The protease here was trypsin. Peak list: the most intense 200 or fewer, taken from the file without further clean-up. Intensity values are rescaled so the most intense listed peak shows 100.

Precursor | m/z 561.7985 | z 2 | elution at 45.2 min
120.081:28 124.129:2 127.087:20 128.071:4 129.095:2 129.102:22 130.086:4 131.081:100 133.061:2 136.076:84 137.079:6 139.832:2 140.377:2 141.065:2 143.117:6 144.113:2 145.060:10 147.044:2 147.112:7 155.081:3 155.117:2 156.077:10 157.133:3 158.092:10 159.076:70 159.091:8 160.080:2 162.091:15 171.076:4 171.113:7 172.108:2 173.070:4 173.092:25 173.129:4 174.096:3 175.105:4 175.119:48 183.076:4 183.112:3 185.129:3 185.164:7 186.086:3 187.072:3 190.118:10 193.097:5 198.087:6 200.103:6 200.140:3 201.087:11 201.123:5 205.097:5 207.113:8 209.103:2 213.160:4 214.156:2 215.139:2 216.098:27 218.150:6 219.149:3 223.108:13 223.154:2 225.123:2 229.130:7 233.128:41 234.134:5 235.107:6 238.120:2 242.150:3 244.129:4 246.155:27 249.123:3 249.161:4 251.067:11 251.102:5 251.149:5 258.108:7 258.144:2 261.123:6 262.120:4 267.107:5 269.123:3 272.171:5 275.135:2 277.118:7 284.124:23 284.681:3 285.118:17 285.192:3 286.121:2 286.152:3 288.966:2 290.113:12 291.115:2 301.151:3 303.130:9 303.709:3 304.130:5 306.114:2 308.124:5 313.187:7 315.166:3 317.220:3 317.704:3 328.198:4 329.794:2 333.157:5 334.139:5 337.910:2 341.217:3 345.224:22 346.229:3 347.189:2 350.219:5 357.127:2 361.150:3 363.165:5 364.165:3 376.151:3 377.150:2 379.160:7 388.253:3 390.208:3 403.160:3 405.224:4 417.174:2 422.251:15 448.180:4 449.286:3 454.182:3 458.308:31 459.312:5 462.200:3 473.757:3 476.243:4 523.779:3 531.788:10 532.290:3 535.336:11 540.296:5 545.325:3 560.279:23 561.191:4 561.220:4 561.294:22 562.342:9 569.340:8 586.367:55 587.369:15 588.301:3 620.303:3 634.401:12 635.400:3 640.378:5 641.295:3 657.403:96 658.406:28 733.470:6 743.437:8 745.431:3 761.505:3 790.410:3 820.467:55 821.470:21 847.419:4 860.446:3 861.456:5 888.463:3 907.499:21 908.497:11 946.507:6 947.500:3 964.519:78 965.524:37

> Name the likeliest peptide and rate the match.
SAGSYAQLVAR (very strong)

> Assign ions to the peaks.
[(131.081, "a2"), (136.076, "immonium Y"), (137.079, "immonium Y iso1"), (141.065, "b2-H2O"), (143.117, "internal VA-CO"), (145.060, "internal GS"), (158.092, "y1-NH3"), (159.076, "b2"), (160.080, "b2 iso1"), (171.113, "internal VA"), (172.108, "internal AQ-CO"), (175.119, "y1"), (185.164, "internal LV-CO"), (198.087, "b3-H2O"), (200.103, "internal AQ"), (207.113, "internal YA-CO"), (213.160, "internal LV"), (214.156, "internal QL-CO"), (216.098, "b3"), (223.108, "internal SY-CO"), (229.130, "y2-NH3"), (235.107, "internal YA"), (242.150, "internal QL"), (246.155, "y2"), (251.102, "internal SY"), (275.135, "a4"), (285.118, "b4-H2O"), (286.121, "b4-H2O iso1"), (290.113, "internal GSY-H2O"), (291.115, "internal GSY-H2O iso1"), (303.130, "b4"), (308.124, "internal GSY"), (313.187, "internal AQL"), (328.198, "y3-NH3"), (341.217, "internal QLV"), (345.224, "y3"), (346.229, "y3 iso1"), (363.165, "internal YAQ"), (364.165, "internal YAQ iso1"), (379.160, "internal AGSY"), (448.180, "b5-H2O"), (458.308, "y4"), (459.312, "y4 iso1"), (473.757, "y9-H2O++"), (569.340, "y5-NH3"), (586.367, "y5"), (587.369, "y5 iso1"), (640.378, "y6-NH3"), (657.403, "y6"), (658.406, "y6 iso1"), (820.467, "y7"), (821.470, "y7 iso1"), (907.499, "y8"), (908.497, "y8 iso1"), (946.507, "y9-H2O"), (964.519, "y9"), (965.524, "y9 iso1")]